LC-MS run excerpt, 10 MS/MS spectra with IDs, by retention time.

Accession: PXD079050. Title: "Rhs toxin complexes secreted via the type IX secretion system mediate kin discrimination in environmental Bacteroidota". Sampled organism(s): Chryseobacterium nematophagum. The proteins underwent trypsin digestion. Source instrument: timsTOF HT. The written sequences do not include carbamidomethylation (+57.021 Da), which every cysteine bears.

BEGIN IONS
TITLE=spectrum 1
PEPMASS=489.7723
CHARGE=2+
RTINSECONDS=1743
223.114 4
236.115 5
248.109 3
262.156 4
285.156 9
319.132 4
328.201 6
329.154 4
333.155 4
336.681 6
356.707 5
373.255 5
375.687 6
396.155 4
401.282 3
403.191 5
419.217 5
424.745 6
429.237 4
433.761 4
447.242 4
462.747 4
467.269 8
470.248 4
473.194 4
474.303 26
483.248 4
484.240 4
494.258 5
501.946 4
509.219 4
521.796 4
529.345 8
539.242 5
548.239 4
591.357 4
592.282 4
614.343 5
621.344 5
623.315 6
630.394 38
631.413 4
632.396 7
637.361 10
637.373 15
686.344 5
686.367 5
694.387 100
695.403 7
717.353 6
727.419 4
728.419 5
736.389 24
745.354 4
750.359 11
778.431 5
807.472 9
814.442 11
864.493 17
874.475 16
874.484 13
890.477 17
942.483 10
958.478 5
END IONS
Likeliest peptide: NGLGYTVVR [0.99]
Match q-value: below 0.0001
Residues the ladder does not order: V7-R9
Fragment annotation: {"b3": 285.156, "y3": 373.255, "y4": 474.303, "y5": 637.361, "y6": 694.387, "y7": 807.472, "y8": 864.493}

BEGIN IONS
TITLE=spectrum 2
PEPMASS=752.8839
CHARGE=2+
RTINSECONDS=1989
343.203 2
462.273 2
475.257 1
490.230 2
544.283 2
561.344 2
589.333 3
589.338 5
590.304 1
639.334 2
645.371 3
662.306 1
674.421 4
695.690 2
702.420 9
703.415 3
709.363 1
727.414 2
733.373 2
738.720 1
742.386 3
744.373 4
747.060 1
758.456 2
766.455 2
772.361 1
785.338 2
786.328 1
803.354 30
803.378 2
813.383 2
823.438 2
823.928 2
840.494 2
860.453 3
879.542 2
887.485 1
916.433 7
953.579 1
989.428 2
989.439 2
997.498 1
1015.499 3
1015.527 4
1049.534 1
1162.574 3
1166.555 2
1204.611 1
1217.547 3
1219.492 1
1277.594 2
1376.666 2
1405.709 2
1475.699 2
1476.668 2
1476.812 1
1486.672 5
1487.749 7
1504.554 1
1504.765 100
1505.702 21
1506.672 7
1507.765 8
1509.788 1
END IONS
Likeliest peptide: KVDFVIPGNDDASK [0.90]
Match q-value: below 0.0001
Residues the ladder does not order: P7-K14
Fragment annotation: {"b3": 343.203, "int. DFVI": 475.257, "b5": 589.333, "a6": 674.421, "b6": 702.420, "p-NH3++": 744.373, "y8-H2O": 785.338, "y8-NH3": 786.328, "y8": 803.354, "y9": 916.433, "y10-H2O": 997.498, "y10": 1015.499, "y11": 1162.574, "y12": 1277.594, "y13": 1376.666, "p": 1504.765}

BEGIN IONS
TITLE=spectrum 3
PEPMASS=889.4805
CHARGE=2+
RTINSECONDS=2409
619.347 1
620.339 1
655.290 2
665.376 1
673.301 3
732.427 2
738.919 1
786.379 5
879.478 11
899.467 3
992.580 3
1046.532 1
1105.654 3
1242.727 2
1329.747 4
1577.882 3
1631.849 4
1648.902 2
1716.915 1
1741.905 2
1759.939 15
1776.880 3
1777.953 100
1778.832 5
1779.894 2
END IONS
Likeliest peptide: EATFSHILFLNTKEK [0.99]
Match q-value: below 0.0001
Residues the ladder does not order: N11-E14
Fragment annotation: {"y5": 619.347, "b6-H2O": 655.290, "y11++": 665.376, "b6": 673.301, "y6": 732.427, "y12++": 738.919, "b7": 786.379, "y7": 879.478, "b8": 899.467, "y8": 992.580, "b9": 1046.532, "y9": 1105.654, "y10": 1242.727, "y11": 1329.747, "y13": 1577.882, "b14": 1631.849, "y14": 1648.902, "p": 1777.953}

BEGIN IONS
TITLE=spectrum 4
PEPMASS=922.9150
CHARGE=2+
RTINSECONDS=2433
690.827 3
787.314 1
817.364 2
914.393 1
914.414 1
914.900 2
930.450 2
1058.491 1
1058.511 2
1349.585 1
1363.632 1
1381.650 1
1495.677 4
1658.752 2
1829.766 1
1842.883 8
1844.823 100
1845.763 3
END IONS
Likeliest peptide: WYDQGHQICFFTSR [0.90]
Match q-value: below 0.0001
Residues the ladder does not order: Q4-H6, C9-R14
Fragment annotation: {"y11++": 690.827, "b6": 787.314, "y6": 817.364, "p-NH3++": 914.393, "p-NH3++ isotope": 914.900, "y7": 930.450, "y8": 1058.511, "y11-NH3": 1363.632, "y12": 1495.677, "y13": 1658.752, "p": 1844.823}

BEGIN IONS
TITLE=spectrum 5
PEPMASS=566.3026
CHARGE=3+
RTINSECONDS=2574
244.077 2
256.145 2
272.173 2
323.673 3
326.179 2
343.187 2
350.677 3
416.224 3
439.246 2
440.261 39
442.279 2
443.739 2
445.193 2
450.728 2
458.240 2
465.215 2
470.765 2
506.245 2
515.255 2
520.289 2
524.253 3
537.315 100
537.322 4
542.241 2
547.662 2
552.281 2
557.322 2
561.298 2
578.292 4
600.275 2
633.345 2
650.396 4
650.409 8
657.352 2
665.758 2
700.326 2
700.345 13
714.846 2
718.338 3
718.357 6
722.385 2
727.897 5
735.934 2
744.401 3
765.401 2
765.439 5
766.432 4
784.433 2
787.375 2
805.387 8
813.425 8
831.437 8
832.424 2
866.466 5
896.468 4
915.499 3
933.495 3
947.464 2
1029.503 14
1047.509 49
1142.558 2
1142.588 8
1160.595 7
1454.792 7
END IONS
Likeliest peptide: EIGRFDLTDIPPAPR [0.99]
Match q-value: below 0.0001
Residues the ladder does not order: G3-D6, P12-A13, P14-R15
Fragment annotation: {"y2": 272.173, "y3-NH3": 326.179, "b6-H2O++": 350.677, "b7++": 416.224, "y4": 440.261, "int. DLTD": 445.193, "b8-NH3++": 458.240, "b9-H2O++": 515.255, "y5-NH3": 520.289, "b9++": 524.253, "y5": 537.315, "y6": 650.396, "b6-H2O": 700.345, "b6": 718.357, "y13++": 727.897, "y7": 765.439, "y14++": 784.433, "b7-H2O": 813.425, "b7": 831.437, "y8": 866.466, "b9-H2O": 1029.503, "b9": 1047.509, "b10-H2O": 1142.588, "b10": 1160.595, "y13": 1454.792}

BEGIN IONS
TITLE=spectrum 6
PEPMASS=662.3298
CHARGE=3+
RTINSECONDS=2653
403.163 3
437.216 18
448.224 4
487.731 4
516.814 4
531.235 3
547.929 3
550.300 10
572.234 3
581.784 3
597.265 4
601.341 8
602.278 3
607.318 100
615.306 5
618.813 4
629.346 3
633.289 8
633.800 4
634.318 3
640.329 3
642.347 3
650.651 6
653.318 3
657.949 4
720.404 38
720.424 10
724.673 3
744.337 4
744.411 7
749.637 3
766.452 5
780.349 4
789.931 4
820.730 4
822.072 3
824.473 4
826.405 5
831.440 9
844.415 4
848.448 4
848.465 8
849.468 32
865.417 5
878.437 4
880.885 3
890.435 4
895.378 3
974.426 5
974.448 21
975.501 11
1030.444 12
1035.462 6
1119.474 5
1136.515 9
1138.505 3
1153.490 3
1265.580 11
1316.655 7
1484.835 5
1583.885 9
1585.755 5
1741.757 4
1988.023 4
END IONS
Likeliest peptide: VMKEIDEEYQLGLFDR [0.90]
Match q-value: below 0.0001
Residues the ladder does not order: V1-I5, D6-E8, F14-R16
Fragment annotation: {"y3": 437.216, "b8++": 487.731, "y4": 550.300, "b5": 601.341, "y5": 607.318, "b10++": 633.289, "y6": 720.404, "y7-NH3": 831.440, "y7": 848.465, "b8": 974.448, "b10": 1265.580}

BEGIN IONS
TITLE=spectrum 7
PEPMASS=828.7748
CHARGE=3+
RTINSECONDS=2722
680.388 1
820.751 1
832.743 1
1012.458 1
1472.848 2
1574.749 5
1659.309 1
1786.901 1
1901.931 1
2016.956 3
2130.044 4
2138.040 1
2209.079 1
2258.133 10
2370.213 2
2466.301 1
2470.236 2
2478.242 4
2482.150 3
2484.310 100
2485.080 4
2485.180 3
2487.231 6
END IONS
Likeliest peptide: IIKIDDVIPSHQITLETDYDR [0.90]
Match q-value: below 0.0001
Residues the ladder does not order: V7-I8, P9-Q12, T14-R21
Fragment annotation: {"b12++": 680.388, "y8": 1012.458, "b13": 1472.848, "y13": 1574.749, "y15": 1786.901, "y16": 1901.931, "y17": 2016.956, "y18": 2130.044, "y19": 2258.133, "p": 2484.310}

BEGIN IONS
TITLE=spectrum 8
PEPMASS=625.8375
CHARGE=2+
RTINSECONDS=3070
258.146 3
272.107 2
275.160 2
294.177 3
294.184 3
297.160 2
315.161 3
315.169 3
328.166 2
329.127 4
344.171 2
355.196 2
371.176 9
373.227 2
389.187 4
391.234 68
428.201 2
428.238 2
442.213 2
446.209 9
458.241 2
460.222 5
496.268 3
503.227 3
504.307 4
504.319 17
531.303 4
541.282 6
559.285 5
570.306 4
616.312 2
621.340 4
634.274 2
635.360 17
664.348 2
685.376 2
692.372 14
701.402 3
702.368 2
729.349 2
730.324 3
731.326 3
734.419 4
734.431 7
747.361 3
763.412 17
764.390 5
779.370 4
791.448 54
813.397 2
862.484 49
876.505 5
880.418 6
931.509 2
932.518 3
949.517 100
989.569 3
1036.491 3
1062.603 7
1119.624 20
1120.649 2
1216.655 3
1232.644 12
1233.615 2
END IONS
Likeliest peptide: MGISAGVMLPFK [0.99]
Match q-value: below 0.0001
Residues the ladder does not order: F11-K12
Fragment annotation: {"int. GIS": 258.146, "y2": 294.184, "int. SAGV": 315.169, "b4-H2O": 371.176, "b4": 389.187, "y3": 391.234, "b5-H2O": 442.213, "b5": 460.222, "y4": 504.319, "b7": 616.312, "y5": 635.360, "b8-H2O": 729.349, "y6": 734.431, "b8": 747.361, "y7": 791.448, "y8": 862.484, "y9-H2O": 931.509, "y9": 949.517, "y10": 1062.603, "y11": 1119.624}

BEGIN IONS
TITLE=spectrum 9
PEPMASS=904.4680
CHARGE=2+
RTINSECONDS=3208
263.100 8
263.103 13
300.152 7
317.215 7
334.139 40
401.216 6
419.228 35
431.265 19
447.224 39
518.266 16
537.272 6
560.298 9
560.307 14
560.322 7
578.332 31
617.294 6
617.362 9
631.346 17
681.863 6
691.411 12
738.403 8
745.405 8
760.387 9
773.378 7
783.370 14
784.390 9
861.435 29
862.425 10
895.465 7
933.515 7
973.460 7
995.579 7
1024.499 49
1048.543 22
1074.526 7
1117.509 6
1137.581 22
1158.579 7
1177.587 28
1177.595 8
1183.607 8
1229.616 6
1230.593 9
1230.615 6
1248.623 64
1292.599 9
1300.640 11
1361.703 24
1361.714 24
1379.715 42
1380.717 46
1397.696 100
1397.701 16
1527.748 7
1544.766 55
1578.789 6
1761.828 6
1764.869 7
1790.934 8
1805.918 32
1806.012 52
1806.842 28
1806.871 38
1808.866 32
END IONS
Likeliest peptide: FDAIIAEDNQIFNIGK [0.99]
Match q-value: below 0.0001
Residues the ladder does not order: F1-D2, N9-Q10, I14-K16
Fragment annotation: {"b2": 263.103, "y3": 317.215, "b3": 334.139, "a4": 419.228, "y4": 431.265, "b4": 447.224, "b5": 560.307, "y5": 578.332, "b6": 631.346, "y6": 691.411, "b7": 760.387, "p-H2O++": 895.465, "y8": 933.515, "y9": 1048.543, "b10": 1117.509, "y10": 1177.587, "b11": 1230.593, "y11-H2O": 1230.615, "y11": 1248.623, "y12": 1361.703}
Apparently also in the isolation window: FDFPYLYDESQAIAK/2 at m/z 903.94, with y6 617.362, b6 783.370, y8 861.435, y9 1024.499, y10 1137.581, y11 1300.640, y12 1397.696, y13 1544.766

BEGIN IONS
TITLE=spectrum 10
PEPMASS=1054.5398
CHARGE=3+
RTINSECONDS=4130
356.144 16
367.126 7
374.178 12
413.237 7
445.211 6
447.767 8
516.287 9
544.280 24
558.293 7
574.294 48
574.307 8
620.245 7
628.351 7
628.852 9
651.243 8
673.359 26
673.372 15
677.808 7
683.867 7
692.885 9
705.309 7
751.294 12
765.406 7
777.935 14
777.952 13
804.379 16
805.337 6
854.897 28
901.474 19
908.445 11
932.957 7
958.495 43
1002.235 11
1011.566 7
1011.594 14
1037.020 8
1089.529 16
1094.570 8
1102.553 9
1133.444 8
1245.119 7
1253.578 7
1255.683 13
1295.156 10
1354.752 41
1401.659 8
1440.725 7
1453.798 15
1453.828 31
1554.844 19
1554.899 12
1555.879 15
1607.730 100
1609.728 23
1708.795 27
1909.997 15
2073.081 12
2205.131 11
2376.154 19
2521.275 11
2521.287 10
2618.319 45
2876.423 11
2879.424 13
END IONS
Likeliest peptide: AVIMEPIMKLEVVTPEEYMGDIVGDLNR [0.90]
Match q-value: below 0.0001
Residues the ladder does not order: A1-E5, I7-E11, P15-E17, G24-R28
Fragment annotation: {"int. PEE": 356.144, "a5": 516.287, "b5": 544.280, "y5": 574.294, "b11++": 628.351, "b11++ isotope": 628.852, "y6": 673.359, "b14++": 777.935, "y14++": 804.379, "y15++": 854.897, "y8": 901.474, "y9": 958.495, "b18++": 1037.020, "y10": 1089.529, "b19++": 1102.553, "b22++": 1245.119, "b11": 1255.683, "b12": 1354.752, "b13": 1453.828, "b14": 1554.844, "y14": 1607.730, "y15": 1708.795, "b17": 1909.997, "b18": 2073.081, "b21": 2376.154, "y22": 2521.275, "y23": 2618.319}